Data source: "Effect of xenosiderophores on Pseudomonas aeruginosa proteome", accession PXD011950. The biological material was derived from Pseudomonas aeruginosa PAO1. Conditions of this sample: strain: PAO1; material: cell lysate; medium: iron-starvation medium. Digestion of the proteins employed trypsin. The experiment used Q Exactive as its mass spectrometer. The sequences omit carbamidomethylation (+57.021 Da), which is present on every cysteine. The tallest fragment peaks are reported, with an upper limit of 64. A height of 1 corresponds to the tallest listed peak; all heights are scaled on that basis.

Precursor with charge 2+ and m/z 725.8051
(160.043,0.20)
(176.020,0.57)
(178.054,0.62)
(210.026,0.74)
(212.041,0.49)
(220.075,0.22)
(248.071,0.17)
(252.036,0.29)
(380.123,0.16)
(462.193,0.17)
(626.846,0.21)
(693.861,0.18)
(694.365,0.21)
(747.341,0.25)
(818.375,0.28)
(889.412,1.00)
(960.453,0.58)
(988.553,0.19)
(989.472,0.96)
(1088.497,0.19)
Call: CSDQAAAQRWEE
ID confidence: confident
Close rivals: none
Calculated mass: 1449.5943 Da
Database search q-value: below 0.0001
Taxon: Pseudomonas aeruginosa
Marked peaks: a2 (220.075); b2 (248.071); y5 (747.341); y6 (818.375); y7 (889.412); y8 (960.453); y9 (1088.497)